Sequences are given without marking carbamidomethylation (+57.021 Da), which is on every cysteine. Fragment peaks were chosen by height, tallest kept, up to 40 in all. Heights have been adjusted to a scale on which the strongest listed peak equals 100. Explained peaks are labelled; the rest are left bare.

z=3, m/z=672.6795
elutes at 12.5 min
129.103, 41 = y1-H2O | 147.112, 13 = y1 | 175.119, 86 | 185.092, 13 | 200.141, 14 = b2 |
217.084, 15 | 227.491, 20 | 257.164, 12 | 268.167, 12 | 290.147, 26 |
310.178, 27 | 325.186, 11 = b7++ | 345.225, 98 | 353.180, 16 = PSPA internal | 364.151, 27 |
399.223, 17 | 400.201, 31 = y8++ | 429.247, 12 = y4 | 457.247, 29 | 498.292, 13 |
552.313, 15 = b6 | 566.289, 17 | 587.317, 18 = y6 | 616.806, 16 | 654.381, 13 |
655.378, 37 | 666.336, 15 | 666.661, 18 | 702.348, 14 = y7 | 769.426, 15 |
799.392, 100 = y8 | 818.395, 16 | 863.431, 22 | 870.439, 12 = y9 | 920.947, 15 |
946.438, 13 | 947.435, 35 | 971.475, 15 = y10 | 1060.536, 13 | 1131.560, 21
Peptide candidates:
* AKPSPAPPPTTTAPDASGPQK, 90%
Modifications: none | Chemical formula: C88H142N24O30 | Theoretical neutral mass: 2015.0324 Da | Mass error: -7.8 ppm | Explained intensity: 32% | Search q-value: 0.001 | Protein: Peroxisomal biogenesis factor 19 (PEX19, Q3SZD1) | Measured neutral mass: 2015.017 Da | Order taken from the database: A1-K2, P3-A6, P8-T11, A16-S17, G18-Q20

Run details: This sample is of Bos taurus origin. Sample conditions: strain: Holstein; material: rumen epithelium. enzyme=trypsin. Run on Q Exactive HF, fragmented with HCD.